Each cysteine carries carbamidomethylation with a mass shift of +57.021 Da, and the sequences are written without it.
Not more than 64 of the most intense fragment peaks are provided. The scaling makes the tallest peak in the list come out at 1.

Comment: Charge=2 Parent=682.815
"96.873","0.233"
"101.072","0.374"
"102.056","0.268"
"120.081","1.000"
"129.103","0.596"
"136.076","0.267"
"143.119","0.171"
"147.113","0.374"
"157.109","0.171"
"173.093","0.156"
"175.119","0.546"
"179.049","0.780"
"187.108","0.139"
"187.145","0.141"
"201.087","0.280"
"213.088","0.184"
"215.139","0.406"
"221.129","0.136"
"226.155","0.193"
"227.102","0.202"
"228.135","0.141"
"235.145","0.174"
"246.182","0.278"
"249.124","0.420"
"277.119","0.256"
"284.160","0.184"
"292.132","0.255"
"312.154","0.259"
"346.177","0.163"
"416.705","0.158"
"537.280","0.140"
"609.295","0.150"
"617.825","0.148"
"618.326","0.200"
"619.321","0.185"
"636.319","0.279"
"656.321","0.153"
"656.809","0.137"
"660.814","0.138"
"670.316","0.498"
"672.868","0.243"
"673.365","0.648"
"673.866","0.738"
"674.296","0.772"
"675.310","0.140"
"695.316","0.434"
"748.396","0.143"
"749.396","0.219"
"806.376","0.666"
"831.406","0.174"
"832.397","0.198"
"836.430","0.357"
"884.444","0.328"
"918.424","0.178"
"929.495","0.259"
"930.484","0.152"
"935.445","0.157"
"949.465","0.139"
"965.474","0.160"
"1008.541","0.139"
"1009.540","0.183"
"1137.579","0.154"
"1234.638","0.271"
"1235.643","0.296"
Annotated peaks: imm(E) (102.056); imm(F) (120.081); imm(Y) (136.076); y1-H2O (157.109); y1 (175.119); y3-NH3 (346.177); y6 (670.316); precursor-NH3++ (674.296); b5 (695.316)
Best candidate: RFEFDGYSSTR - 0.60; else something unlisted - 0.40

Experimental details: Experimental condition: organism: Synechococcus; treatment: cyanophage infection. Proteins were subjected to digestion with trypsin. These are HCD spectra acquired on Q Exactive.